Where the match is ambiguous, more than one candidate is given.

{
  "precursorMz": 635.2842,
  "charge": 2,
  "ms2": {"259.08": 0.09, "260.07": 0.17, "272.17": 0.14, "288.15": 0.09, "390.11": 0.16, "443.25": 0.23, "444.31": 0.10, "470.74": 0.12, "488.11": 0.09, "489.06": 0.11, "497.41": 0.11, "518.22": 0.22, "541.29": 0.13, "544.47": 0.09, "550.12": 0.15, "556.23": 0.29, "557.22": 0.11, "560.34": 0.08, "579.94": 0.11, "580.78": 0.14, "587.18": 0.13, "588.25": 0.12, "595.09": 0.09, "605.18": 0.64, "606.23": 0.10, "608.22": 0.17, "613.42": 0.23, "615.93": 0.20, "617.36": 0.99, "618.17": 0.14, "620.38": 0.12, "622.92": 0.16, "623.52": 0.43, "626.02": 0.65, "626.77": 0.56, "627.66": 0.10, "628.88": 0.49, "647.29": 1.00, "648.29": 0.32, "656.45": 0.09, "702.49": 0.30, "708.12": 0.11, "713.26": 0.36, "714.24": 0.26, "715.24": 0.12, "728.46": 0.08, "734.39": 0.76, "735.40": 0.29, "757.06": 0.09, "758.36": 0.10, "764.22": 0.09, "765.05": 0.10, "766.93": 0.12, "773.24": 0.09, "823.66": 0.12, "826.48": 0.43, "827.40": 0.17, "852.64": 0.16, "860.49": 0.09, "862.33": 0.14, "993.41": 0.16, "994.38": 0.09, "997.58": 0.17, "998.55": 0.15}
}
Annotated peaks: 647.29 is y5, 734.39 is y6, 626.02 is prec-H2O^2, 605.18 is b5-H2O, 648.29 is y5 iso1, 735.40 is y6 iso1, 518.22 is b4-H2O, 390.11 is b3-H2O, 993.41 is y8, 550.12 is y4, 862.33 is y7, 497.41 is y8^2, 288.15 is y2, 259.08 is b2-H2O, 994.38 is y8 iso1
Likeliest peptide: EM[+15.9949]MQSPDFLR (confidence 0.99)
PTMs: oxidation on M2 | Formula: C53H84N14O18S2 | Calculated monoisotopic mass: 1268.5529 Da | Share of listed intensity explained: 35% | Cleavages seen: 6 of 9 | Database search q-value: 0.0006 | Source protein: Uncharacterized protein (KP509_21G029800, A0A8T2S8W3) | Location: 410-419 | Species: Ceratopteris richardii | Measured neutral mass: 1268.554 Da | Stretches of unproven order: E1-M2, D7-F8, L9-R10

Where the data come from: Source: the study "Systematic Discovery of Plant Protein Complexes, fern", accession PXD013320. Organism: Ceratopteris richardii. Experimental condition: run type: fraction series; material: frond extract; extract: native extract, size exclusion chromatography. Peptides were produced with trypsin as the protease. Acquisition was done on Orbitrap Fusion. Fragment masses are of low resolution, good to about 0.5 m/z.